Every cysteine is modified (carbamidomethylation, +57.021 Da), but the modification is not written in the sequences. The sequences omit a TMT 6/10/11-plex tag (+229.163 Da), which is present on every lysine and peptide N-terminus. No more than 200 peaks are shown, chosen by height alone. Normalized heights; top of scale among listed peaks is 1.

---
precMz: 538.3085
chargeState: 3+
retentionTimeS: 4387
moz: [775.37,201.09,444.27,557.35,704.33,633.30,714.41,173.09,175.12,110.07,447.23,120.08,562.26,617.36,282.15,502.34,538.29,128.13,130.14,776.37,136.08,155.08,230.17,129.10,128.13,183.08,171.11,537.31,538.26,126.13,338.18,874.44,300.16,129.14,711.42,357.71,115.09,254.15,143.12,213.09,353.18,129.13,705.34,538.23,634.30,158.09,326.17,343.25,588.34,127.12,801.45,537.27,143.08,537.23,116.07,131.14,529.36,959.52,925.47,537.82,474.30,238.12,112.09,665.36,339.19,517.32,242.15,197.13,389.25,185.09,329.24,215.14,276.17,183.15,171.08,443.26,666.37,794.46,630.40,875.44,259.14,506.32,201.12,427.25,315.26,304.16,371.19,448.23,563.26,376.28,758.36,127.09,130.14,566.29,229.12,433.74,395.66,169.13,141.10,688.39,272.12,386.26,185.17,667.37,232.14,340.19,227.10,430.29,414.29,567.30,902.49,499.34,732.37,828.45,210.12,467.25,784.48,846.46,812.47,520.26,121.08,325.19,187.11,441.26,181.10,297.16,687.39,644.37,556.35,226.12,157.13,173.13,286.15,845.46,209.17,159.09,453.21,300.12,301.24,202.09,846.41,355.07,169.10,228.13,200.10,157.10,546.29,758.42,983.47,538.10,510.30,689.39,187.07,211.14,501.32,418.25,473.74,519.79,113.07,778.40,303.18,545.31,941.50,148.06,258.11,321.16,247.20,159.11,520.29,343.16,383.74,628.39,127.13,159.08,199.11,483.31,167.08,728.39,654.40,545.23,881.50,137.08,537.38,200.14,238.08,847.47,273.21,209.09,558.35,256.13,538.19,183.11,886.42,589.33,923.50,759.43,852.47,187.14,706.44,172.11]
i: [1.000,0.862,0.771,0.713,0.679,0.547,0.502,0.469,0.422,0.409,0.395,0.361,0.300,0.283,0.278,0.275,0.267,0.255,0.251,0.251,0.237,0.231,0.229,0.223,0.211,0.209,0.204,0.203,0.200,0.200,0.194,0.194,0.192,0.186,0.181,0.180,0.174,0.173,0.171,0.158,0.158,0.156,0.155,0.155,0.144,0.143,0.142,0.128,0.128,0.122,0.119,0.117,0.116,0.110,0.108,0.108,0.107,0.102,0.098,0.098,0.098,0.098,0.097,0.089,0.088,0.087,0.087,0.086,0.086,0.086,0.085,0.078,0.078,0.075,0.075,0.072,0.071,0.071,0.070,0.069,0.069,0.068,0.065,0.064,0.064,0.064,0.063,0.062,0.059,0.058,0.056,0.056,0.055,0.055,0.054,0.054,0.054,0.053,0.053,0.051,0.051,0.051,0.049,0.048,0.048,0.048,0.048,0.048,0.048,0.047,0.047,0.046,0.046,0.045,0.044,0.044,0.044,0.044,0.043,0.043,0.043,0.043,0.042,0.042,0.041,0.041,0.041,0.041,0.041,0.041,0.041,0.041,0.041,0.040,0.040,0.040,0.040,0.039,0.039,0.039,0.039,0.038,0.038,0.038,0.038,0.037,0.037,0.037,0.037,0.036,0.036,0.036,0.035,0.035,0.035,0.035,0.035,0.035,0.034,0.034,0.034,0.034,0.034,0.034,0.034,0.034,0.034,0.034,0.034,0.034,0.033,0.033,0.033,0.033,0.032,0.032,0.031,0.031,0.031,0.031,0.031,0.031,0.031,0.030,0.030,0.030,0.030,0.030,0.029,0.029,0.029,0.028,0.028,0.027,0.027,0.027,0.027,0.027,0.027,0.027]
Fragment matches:
  112.09 imm. R-NH3
  126.13 reporter
  127.12 reporter
  127.13 reporter
  128.13 reporter
  128.13 reporter
  129.13 reporter
  129.14 reporter
  130.14 reporter
  130.14 reporter
  131.14 reporter
  158.09 y1-NH3
  175.12 y1
  230.17 intact tag
  238.12 internal PGT-H2O
  256.13 internal PGT
  259.14 y2-NH3
  276.17 y2
  300.12 internal SPD
  301.24 a1
  326.17 internal DLP
  329.24 b1
  343.16 internal PGTS
  357.71 y6^2
  389.25 y3
  444.27 b2
  502.34 y4
  519.79 y10-H2O^2
  520.29 y10-H2O^2 isotope
  529.36 a3
  557.35 b3
  558.35 b3 isotope
  617.36 y5
  654.40 b4
  711.42 b5
  714.41 y6
  784.48 a6
  794.46 b6-H2O
  801.45 y7
  812.47 b6
  881.50 b7-H2O
  902.49 y8
  941.50 y9-H2O
  959.52 y9
Match: VDLPGTSPDLITR
Est. probability: 99%
Elemental formula: C68[13C]4H122N17[15N]O23
Calculated mass: 1611.9035 Da
Mass error: +0.1 ppm
Backbone bonds with an ion: 12 of 12

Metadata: The biological material was derived from Synechococcus elongatus PCC 7942 = FACHB-805. The sample: strain: PCC 7942; time: dawn; extract: insoluble pellet fraction. The sample was digested using trypsin. Recorded with HCD fragmentation (instrument: Orbitrap Fusion Lumos).